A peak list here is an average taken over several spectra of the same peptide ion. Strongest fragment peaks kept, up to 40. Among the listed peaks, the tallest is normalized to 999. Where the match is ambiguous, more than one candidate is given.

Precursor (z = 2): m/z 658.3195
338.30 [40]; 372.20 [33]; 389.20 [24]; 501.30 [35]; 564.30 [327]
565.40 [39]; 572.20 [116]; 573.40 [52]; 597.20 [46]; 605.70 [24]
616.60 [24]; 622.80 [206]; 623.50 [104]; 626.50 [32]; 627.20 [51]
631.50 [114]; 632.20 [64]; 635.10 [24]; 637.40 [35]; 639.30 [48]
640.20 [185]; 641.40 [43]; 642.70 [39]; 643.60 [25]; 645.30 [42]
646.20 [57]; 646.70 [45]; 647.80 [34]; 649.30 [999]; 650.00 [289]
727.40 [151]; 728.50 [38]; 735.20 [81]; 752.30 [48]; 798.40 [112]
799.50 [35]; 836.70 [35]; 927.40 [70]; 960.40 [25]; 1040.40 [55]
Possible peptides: {"QFLEAYPEYR": "99%"}
Chemical formula: C62H86N14O18 | Calculated mass: 1314.6245 Da | Bond coverage: 5 of 9 | Source protein: Vacuolar protein sorting-associated protein 45 (vps45, Q09805) | Protein positions: 313-322
Interpreted peaks: [(338.30, "y2+"), (372.20, "b3-NH3+"), (389.20, "b3+"), (501.30, "b4-NH3+"), (564.30, "y4+"), (565.40, "y4+ isotope"), (572.20, "b5-NH3+"), (649.30, "p-H2O++"), (727.40, "y5+"), (728.50, "y5+ isotope"), (752.30, "b6+"), (798.40, "y6+"), (799.50, "y6+ isotope"), (927.40, "y7+"), (960.40, "b8-H2O+")]

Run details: Sample source (organism): Schizosaccharomyces pombe. The spectra were recorded with CID fragmentation. The fragment scans are low resolution (about ±0.5 m/z).